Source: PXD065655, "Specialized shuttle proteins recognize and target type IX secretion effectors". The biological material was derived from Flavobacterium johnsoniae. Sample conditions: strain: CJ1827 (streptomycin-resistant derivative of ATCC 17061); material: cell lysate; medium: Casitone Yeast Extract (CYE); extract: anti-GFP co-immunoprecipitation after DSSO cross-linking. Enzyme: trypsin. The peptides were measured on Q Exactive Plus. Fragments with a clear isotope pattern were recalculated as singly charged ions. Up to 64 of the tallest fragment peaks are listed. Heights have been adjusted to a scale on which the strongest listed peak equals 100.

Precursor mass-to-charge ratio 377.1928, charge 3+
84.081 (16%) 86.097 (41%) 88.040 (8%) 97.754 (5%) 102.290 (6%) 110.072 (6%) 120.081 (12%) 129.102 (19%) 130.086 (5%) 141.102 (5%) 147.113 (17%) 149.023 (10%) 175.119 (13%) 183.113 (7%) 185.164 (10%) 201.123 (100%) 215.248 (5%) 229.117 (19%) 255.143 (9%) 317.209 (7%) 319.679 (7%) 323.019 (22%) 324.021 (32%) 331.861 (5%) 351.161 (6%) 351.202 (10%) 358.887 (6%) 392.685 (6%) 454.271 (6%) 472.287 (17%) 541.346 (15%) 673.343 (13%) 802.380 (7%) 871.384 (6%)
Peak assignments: 147.113 -> y1 +K, 351.202 -> y3 +FG, 673.343 -> y6 +NAH, 802.380 -> y7 +E, 229.117 -> b2 +DL, 129.102 -> y1-H2O, 130.086 -> y1-NH3, 392.685 -> y7-H2O^2+, 88.040 -> a1, 201.123 -> a2, 84.081 -> imm(K-NH3), 86.097 -> imm(L/I), 110.072 -> imm(H), 120.081 -> imm(F)
Putative peptide: DLVENAHFGK [99%]
Calculated monoisotopic mass: 1128.5564 Da | Error: +0.2 ppm | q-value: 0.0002 | Order taken from the database: D1-L2, N5-H7, F8-G9